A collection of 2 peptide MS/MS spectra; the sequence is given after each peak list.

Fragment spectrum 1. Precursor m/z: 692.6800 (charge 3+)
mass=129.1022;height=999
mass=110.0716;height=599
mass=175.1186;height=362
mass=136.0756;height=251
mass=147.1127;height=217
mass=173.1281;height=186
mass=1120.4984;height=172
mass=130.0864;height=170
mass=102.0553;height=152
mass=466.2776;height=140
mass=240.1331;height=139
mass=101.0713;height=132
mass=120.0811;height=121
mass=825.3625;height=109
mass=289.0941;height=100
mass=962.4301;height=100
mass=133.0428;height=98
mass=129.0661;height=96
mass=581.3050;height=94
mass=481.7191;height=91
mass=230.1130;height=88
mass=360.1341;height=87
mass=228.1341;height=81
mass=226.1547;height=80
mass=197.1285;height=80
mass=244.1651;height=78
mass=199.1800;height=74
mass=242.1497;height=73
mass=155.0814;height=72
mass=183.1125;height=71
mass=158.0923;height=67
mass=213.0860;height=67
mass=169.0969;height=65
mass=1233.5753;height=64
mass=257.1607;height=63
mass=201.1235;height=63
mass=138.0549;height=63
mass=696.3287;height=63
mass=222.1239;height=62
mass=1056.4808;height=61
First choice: KQLLC(+57.02)GAAIGTHEDDKYR via the M+1 peak
Confidence: probable, 85%
Intensity explained: 51%
Organism: Homo sapiens
Residues whose order the peaks leave open: K1-Q2, L3-A8, G10-T11, H12-E13, K16-Y17
Interpreted peaks: 110.07 Imm-H, 175.12 y1, 136.08 Imm-Y, 1120.50 y9, 102.06 Imm-E, 466.28 y3, 240.13 b2-NH3, 101.07 Imm-Q, 289.09 int. C(+57.02)GA, 962.43 y7, 133.04 Imm-C(cam), 129.07 int. GA, 581.31 y4, 481.72 y7^2+, 360.13 int. C(+57.02)GAA, 242.15 int. QL, 158.09 y1-NH3, 1233.58 y10, 257.16 b2, 696.33 y5

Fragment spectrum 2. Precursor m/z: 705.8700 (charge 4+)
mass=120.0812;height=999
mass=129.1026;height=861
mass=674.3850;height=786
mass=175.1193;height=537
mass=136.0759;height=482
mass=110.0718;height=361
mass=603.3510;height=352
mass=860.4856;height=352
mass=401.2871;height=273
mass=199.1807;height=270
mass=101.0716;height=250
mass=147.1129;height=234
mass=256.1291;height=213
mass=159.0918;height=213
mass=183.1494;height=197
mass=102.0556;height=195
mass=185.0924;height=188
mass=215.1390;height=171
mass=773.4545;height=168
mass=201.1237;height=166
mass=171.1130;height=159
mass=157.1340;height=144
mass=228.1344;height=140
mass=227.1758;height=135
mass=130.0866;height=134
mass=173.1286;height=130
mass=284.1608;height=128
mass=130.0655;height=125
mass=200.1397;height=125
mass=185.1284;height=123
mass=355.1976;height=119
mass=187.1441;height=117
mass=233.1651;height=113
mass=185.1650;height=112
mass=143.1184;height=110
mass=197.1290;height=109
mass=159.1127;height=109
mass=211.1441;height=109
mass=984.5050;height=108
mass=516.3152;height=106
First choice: ILKAEC(+57.02)LAM(+15.99)LGRYPEAQSVASDILR
Confidence: probable, 90%
Intensity explained: 40%
Organism: Homo sapiens
Residues whose order the peaks leave open: K3-Q17
Interpreted peaks: 674.39 y6, 175.12 y1, 136.08 Imm-Y, 603.35 y5, 860.49 y8, 401.29 y3, 199.18 a2, 101.07 Imm-Q, 102.06 Imm-E, 773.45 y7, 227.18 b2, 516.32 y4

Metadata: Organism of origin: Homo sapiens. PBMCs cultured untreated; cytoplasmic protein fraction isolated, digested and analysed by LC-MS/MS on a Q Exactive high-resolution mass spectrometer. The sample: material: peripheral blood mononuclear cells; treatment: untreated control; extract: cytoplasmic proteins; method: LC-MS/MS, Q Exactive. Proteins were subjected to digestion with trypsin. Peptide fragmentation: HCD.